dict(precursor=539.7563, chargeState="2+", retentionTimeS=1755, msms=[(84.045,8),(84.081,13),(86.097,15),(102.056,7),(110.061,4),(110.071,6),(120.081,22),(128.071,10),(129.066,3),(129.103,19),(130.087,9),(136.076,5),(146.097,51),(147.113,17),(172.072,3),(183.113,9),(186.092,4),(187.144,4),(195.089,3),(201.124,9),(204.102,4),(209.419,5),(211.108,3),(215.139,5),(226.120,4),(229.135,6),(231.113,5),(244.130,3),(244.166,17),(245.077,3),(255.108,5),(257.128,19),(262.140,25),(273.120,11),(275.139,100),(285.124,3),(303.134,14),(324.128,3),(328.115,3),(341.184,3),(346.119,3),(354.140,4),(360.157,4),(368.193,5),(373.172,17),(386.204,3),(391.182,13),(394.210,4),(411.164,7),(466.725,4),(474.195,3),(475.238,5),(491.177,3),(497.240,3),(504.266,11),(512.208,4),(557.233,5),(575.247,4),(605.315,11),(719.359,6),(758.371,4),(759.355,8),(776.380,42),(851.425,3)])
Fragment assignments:
y1 147.113
y2 262.140
y3 391.182
y4 504.266
y5 605.315
y6 719.359
y7 776.380
b2 303.134
b3 360.157
b4 474.195
b5 575.247
y1-H2O 129.103
y1-NH3 130.087
y2-H2O 244.130
y3-H2O 373.172
y7-H2O 758.371
y7-NH3 759.355
b2-H2O 285.124
b5-H2O 557.233
a1 128.071
a2 275.139
int GN 172.072
int TL-CO 187.144
int TL 215.139
int ED 245.077
int GNT-H2O 255.108
int GNT 273.120
int GNTL 386.204
immonium E-H2O 84.045
immonium K-NH3 84.081
immonium L/I 86.097
immonium E 102.056
immonium F 120.081
Candidate: [+26.0157]-EFGNTLEDK
Est. probability: 0.85
Also possible: none found
Share of listed intensity explained: 67%

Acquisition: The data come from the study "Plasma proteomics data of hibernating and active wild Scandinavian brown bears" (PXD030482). Species: Ursus arctos arctos. Sample conditions: material: blood plasma (EDTA); extract: 50K MWCO filter permeate. The enzyme used for digestion was trypsin. The fragmentation method was HCD, and the measurements were made on Q Exactive HF.